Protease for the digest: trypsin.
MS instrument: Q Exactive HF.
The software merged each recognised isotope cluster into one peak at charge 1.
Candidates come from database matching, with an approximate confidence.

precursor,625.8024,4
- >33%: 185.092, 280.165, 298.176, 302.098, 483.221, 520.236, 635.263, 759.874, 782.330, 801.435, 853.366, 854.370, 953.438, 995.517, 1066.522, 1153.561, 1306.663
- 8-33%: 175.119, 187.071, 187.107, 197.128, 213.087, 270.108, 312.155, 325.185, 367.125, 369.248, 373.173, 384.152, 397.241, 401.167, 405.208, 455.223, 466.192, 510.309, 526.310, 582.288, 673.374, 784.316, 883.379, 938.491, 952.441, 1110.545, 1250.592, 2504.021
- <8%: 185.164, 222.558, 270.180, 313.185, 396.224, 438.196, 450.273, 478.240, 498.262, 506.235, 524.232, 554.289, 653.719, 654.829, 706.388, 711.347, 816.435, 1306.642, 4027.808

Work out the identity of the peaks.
[(175.119, "y1 +R"), (526.310, "y4 +THL"), (673.374, "y5 +F"), (801.435, "y7 +GA"), (938.491, "y8 +H"), (995.517, "y9 +G"), (498.262, "y9(2+)"), (1110.545, "y10 +D"), (1306.663, "y12 +PV"), (711.347, "y13(2+) +D"), (759.874, "y14(2+) +P"), (187.071, "b2 +GE"), (302.098, "b3 +D"), (401.167, "b4 +V"), (784.316, "b8"), (883.379, "b9 +V"), (373.173, "a4"), (1250.592, "precursor(2+)"), (270.108, "int. PGD"), (312.155, "int. DVP"), (313.185, "int. NVV"), (384.152, "int. PGDN"), (483.221, "int. PGDNV"), (506.235, "int. PVDGH"), (524.232, "int. PDPVD"), (582.288, "int. PGDNVV")]

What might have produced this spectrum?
{"GEDVPGDNVVPDPVDGHGAFTHLR": "almost certain"}

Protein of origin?
GST C-terminal domain-containing protein (BJF96_g2439, A0A2J8DIH4), residues 99 to 122.

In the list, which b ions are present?
b2, b3, b4, b8 and b9.

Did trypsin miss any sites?
Zero.

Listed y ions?
y1, y4, y5, y7, y8, y9, y10, y12, y13 and y14.